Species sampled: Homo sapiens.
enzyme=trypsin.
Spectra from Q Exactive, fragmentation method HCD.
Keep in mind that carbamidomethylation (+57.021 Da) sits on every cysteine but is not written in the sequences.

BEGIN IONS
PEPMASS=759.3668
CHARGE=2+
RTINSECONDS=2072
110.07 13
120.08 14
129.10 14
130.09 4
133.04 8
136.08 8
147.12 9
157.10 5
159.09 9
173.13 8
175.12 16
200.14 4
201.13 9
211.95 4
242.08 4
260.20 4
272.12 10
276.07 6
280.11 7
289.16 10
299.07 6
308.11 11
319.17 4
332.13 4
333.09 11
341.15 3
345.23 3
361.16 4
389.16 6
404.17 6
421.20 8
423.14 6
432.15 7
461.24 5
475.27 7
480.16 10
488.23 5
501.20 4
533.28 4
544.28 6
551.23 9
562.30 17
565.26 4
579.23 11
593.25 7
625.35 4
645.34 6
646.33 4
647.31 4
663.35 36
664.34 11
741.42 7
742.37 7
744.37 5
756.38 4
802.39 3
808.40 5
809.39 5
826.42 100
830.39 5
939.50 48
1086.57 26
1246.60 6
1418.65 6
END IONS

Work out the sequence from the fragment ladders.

The precursor is at m/z 759.3668, its charge is 2+, and its neutral mass is 1516.719 Da.

y-ion series, C-terminus onward, starting at 19.018 (water plus a proton):
y1 175.12: +156.10 = R
y? 475.27: +300.15 = a gap that this step does not resolve
y? 562.30: +87.03 = S
y? 663.35: +101.05 = T
y? 826.42: +163.07 = Y
y? 939.50: +113.08 = L/I
y? 1086.57: +147.07 = F
y? 1246.60: +160.03 = C(+57.02)
y? 1418.65: +172.05 = a gap that could be D + G
Delta (MH+ - last y): 99.08 = V

Start at 1.007 (a proton) and follow the b series from the N-terminus:
b? 157.10: +156.09 = a gap that could be R, or G + V
b? 272.12: +115.02 = D
b? 432.15: +160.03 = C(+57.02)
b? 579.23: +147.08 = F

The complement of y 1418.65 lies 57.02 from b 157.10: G

These singly charged ions give only part of the sequence: VGDCFLYTS[300.15 Da]R. I and L are not distinguished.

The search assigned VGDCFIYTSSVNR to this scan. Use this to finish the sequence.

Gap 300.15 -> SVN (300.143)
The whole peptide comes to 1516.698 Da, against 1516.719 measured.

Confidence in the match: 99%
Interpreted peaks:
175.12 → y1 +R
475.27 → y4 +SVN
562.30 → y5 +S
663.35 → y6 +T
826.42 → y7 +Y
939.50 → y8 +I
1086.57 → y9 +F
1246.60 → y10 +C
1418.65 → y12 +GD
157.10 → b2 +VG
272.12 → b3 +D
432.15 → b4 +C
579.23 → b5 +F
544.28 → y5-H2O
645.34 → y6-H2O
646.33 → y6-NH3
808.40 → y7-H2O
809.39 → y7-NH3
461.24 → y8-H2O 2+
129.10 → a2
276.07 → internal-DC
280.11 → internal-CF-CO
308.11 → internal-CF
421.20 → internal-CFI
480.16 → internal-GDCF
120.08 → F immonium
133.04 → C(cam) immonium
136.08 → Y immonium